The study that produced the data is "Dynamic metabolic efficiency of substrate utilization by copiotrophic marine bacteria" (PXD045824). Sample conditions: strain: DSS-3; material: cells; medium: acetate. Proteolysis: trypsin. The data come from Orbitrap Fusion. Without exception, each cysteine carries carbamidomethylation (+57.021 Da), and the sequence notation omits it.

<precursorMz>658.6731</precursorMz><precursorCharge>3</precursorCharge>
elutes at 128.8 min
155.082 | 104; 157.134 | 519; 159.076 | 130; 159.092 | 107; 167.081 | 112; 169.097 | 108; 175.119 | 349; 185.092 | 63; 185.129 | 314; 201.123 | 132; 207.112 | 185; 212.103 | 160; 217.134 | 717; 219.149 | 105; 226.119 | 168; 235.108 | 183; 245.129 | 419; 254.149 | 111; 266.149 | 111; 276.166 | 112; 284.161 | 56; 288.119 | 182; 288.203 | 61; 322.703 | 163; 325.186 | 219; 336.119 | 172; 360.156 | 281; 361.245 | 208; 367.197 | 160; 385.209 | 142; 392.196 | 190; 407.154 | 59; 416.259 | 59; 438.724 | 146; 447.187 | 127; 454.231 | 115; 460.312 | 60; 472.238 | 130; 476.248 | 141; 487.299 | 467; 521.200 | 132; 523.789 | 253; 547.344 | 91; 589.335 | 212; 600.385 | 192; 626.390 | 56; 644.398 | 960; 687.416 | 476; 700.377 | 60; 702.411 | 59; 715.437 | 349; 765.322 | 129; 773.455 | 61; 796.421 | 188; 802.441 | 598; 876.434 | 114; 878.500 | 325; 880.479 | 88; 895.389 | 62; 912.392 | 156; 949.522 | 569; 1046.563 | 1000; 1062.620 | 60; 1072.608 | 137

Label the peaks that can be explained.
361.245 = y3, 460.312 = y4, 547.344 = y5, 644.398 = y6, 322.703 = y6²⁺, 715.437 = y7, 878.500 = y8, 1062.620 = y10, 336.119 = b3, 407.154 = b4, 521.200 = b5, 765.322 = b7, 912.392 = b8, 626.390 = y6-H2O, 266.149 = int. PSV-H2O, 284.161 = int. PSV, 385.209 = int. PSVT, 392.196 = int. PFF

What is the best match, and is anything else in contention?
DGYANPFFIAYAPSVTLK (0.99)
Likely also present: ALSAELGATLPFDSLAQLR (3+, m/z 658.36): 175.119 = y1, 185.129 = b2, 288.203 = y2, 416.259 = y3, 472.238 = b5, 487.299 = y4, 600.385 = y5, 687.416 = y6, 802.441 = y7, 1046.563 = y9